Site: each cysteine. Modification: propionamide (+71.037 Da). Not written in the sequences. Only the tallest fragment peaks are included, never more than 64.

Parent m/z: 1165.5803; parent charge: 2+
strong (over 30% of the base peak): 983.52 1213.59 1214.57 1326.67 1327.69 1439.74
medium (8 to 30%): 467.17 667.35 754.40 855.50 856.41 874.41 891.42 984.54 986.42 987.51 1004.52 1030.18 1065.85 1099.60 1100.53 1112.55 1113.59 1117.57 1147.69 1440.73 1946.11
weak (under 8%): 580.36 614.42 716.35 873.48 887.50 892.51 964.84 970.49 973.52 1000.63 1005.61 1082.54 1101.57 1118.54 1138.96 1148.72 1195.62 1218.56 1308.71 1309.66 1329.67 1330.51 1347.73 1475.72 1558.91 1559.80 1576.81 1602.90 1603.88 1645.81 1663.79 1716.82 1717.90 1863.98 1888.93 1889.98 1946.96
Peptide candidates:
  VTAIGGDNYIITEQTSSLYER (0.99)
PTMs: none
Molecular formula: C101H160N26O37
Explained intensity: 92%
Precursor neutral mass: 2329.146 Da
Stretches of unproven order: V1-T2, G6-D7, Y19-R21
Peak annotations: 467.17 y3, 580.36 y4, 667.35 y5, 754.40 y6, 855.50 y7, 983.52 y8, 1112.55 y9, 1213.59 y10, 1326.67 y11, 1439.74 y12, 1602.90 y13, 1716.82 y14, 1888.93 y16, 1946.11 y17, 973.52 y17++, 1030.18 y18++, 1065.85 y19++, 614.42 b7, 891.42 b9, 1004.52 b10, 1117.57 b11, 1218.56 b12, 1347.73 b13, 1475.72 b14, 1576.81 b15, 1663.79 b16, 1863.98 b18, 1195.62 y10-H2O, 1308.71 y11-H2O, 873.48 b9-H2O, 874.41 b9-NH3, 986.42 b10-H2O, 987.51 b10-NH3, 1099.60 b11-H2O, 1329.67 b13-H2O, 1558.91 b15-H2O, 1645.81 b16-H2O, 856.41 y7 M+1, 892.51 b9 M+1, 984.54 y8 M+1, 1005.61 b10 M+1, 1113.59 y9 M+1, 1118.54 b11 M+1, 1214.57 y10 M+1, 1327.69 y11 M+1, 1330.51 b13-H2O M+1, 1440.73 y12 M+1, 1603.88 y13 M+1, 1717.90 y14 M+1, 1889.98 y16 M+1, 1946.96 y17 M+1

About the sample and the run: The sample: run type: fraction series; organism: Methanosaeta and Candidatus Velamenicoccus archaeovorus (enrichment culture); material: cells; medium: methanogenic medium with limonene as carbon source; fraction: gel slice 10. Peptides were generated by digestion with trypsin. Instrument and fragmentation method: LTQ Orbitrap Velos, CID. Fragments were measured at unit resolution, so match them within 0.5 m/z.